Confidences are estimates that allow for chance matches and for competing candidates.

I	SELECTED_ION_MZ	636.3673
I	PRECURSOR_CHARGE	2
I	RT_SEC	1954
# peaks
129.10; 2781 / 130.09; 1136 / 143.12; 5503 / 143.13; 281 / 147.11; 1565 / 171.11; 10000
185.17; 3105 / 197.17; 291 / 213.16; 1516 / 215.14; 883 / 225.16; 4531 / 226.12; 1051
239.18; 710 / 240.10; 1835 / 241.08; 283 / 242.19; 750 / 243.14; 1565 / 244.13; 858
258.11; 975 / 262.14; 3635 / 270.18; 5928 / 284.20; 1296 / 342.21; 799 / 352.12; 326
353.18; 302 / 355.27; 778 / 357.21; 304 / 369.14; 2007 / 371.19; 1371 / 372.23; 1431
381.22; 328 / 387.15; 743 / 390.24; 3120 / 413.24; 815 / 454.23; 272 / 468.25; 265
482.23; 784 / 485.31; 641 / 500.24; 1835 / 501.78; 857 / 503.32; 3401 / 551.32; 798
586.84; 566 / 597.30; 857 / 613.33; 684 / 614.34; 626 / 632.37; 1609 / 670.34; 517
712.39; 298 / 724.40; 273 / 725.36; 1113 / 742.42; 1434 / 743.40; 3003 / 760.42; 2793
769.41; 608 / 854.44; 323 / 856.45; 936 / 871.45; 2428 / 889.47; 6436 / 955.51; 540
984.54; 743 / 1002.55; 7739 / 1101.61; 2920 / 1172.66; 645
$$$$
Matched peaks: y(1) at 147.11 | y(2) at 262.14 | y(3) at 390.24 | y(4) at 503.32 | y(5) at 632.37 | y(6) at 760.42 | y(7) at 889.47 | y(8) at 1002.55 | y(8)^2 at 501.78 | y(9) at 1101.61 | y(9)^2 at 551.32 | y(10) at 1172.66 | y(10)^2 at 586.84 | b(2) at 171.11 | b(3) at 270.18 | b(7) at 769.41 | y(1)-18 at 129.10 | y(1)-17 at 130.09 | y(2)-18 at 244.13 | y(3)-18 at 372.23 | y(4)-18 at 485.31 | y(6)-18 at 742.42 | y(6)-17 at 743.40 | y(7)-18 at 871.45 | y(8)-18 at 984.54 | a(2) at 143.12 | a(3) at 242.19 | int(VL-28) at 185.17 | int(VL) at 213.16 | int(LE-28) at 215.14 | int(EQ-18) at 240.10 | int(LE) at 243.14 | int(EQ) at 258.11 | int(AVL) at 284.20 | int(VLE) at 342.21 | int(LEQ-18) at 353.18 | int(IKD) at 357.21 | int(EQE-18) at 369.14 | int(LEQ) at 371.19 | int(EQE) at 387.15 | int(AVLE) at 413.24 | int(LEQE) at 500.24
What it could be: {"VAVLEQEIKDK": 0.99}
Mods: none; Formula: C56H98N14O19; Share of listed intensity explained: 85%; Bonds covered: 10 of 10; Source protein: Spindle assembly abnormal protein 6 homolog (SASS6, Q6UVJ0); Species: Homo sapiens; Measured neutral mass: 1270.720 Da

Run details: Species sampled: Homo sapiens. The proteins underwent trypsin digestion. Fragmented using HCD.